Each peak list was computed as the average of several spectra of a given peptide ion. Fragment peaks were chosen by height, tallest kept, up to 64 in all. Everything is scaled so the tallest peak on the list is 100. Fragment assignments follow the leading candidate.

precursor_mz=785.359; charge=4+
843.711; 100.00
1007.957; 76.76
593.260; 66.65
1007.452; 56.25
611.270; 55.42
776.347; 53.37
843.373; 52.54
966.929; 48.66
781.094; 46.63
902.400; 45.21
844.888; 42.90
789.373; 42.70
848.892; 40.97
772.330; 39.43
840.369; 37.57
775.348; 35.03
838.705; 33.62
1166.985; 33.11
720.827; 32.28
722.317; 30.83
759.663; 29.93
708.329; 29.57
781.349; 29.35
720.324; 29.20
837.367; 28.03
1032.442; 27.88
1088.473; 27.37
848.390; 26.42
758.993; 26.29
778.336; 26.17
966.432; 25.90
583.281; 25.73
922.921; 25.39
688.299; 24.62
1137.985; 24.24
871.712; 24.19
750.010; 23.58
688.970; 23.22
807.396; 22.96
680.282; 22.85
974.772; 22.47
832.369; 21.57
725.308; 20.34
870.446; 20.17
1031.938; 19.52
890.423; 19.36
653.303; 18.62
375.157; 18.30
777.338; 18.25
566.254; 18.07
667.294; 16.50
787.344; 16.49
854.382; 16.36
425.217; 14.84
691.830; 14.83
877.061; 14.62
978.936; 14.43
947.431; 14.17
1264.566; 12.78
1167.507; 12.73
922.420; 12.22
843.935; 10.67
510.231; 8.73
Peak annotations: {"843.711": "y24^3+ isotope", "1007.957": "y19^2+ isotope", "593.260": "b6-H2O", "1007.452": "y19^2+", "611.270": "b6", "843.373": "y24^3+", "781.094": "p-NH3^4+", "789.373": "b8-H2O", "848.892": "y16^2+ isotope", "775.348": "y15-H2O^2+", "720.827": "y14^2+ isotope", "708.329": "b7", "781.349": "p-NH3^4+ isotope", "720.324": "y14^2+", "848.390": "y16^2+", "758.993": "y21^3+", "583.281": "y11^2+", "1137.985": "y21^2+", "807.396": "b8", "725.308": "y20^3+", "870.446": "y8", "691.830": "y13^2+", "877.061": "y25^3+", "978.936": "y18^2+", "947.431": "b10-H2O", "1264.566": "y24^2+", "510.231": "b5"}
Candidates:
- FASFGTPVGTC(+57.02)GNFQQGGC(+57.02)HSASSHAVLEK: 90%
PTMs: carbamidomethylation on C11 and carbamidomethylation on C19
Theoretical neutral mass: 3137.4084 Da
Cleavages seen: 13 of 29

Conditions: Sampled organism(s): Zea mays. These are CID spectra.